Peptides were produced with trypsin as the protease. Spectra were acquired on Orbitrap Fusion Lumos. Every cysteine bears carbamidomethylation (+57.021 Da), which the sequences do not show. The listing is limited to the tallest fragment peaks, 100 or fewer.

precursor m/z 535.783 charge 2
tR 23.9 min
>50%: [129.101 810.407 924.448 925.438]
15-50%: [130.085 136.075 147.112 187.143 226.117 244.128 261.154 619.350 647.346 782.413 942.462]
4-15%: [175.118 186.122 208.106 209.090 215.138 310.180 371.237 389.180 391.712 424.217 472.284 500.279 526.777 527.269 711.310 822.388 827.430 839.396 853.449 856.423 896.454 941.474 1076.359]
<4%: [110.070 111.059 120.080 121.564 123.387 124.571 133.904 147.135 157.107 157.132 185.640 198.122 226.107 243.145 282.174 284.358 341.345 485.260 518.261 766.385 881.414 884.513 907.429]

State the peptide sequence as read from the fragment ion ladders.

The precursor has m/z 535.783 and charge 2+, which gives a neutral mass of 1069.551 Da.

y ions read from the C-terminal end; the starting point is water plus a proton (19.018):
y1 147.112: +128.094 = K
y2 261.154: +114.042 = N
y3 424.217: +163.063 = Y
y? 856.423: +432.206 = a stretch of undetermined residues
MH+ - last y ion: 214.14 = a gap, perhaps L/I + T

b-ion series, N-terminus onward, starting at 1.007 (a proton):
b2 215.138: +214.131 = a gap, perhaps L/I + T
b3 371.237: +156.099 = R
b4 500.279: +129.042 = E
b5 647.346: +147.067 = F
b6 810.407: +163.061 = Y
b7 924.448: +114.041 = N
The last b ion falls 128.10 short of MH+ minus water, which corresponds to K

Partial sequence: [gap 214.131]REFYNK.

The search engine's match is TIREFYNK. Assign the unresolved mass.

214.131 = TI (calculated 214.132)
The whole peptide comes to 1069.556 Da, against 1069.551 measured.

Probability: 99%
Annotation:
imm F	120.080
y1-H2O	129.101
y1-NH3	130.085
imm Y	136.075
y1	147.112
a2	187.143
b2	215.138
y2-H2O	243.145
y2-NH3	244.128
y2	261.154
b3	371.237
y3	424.217
a4	472.284
y7(2+)	485.260
b4	500.279
p-H2O(2+)	526.777
p-NH3(2+)	527.269
a5	619.350
b5	647.346
a6	782.413
b6	810.407
y6-NH3	839.396
y6	856.423
a7	896.454
b7-NH3	907.429
b7	924.448